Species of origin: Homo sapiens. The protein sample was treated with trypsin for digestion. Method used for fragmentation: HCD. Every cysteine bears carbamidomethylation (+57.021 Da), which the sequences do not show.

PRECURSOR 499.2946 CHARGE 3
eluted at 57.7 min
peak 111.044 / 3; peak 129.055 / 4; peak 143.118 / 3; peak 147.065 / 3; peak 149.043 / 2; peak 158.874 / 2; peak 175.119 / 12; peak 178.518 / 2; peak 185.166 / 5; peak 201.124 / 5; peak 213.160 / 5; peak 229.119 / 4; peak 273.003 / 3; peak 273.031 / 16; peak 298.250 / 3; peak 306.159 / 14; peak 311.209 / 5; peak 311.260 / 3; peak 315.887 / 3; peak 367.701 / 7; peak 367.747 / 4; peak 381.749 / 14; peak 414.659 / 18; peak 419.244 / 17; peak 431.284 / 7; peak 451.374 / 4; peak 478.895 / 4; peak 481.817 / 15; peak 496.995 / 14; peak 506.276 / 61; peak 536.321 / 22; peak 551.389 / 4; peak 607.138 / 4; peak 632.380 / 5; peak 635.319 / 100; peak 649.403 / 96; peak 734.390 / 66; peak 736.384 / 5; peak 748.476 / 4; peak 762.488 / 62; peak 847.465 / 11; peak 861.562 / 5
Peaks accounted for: {"175.119": "y1", "306.159": "y2", "419.244": "y3", "506.276": "y4", "635.319": "y5", "734.390": "y6", "367.701": "y6++", "847.465": "y7", "536.321": "b5", "649.403": "b6", "762.488": "b7", "381.749": "b7++", "861.562": "b8", "431.284": "b8++", "632.380": "b6-NH3", "185.166": "int VI-CO", "201.124": "int SI", "213.160": "int VI", "229.119": "int VE"}
Putative peptide: NPKPVILVESIMR
Match probability: 99%
PTMs: none
Chemical formula: C67H118N18O18S
Monoisotopic mass: 1494.8592 Da
Precursor error: +1.8 ppm
Share of listed intensity explained: 80%
Backbone bonds with an ion: 8 of 12
Order taken from the database: N1-V5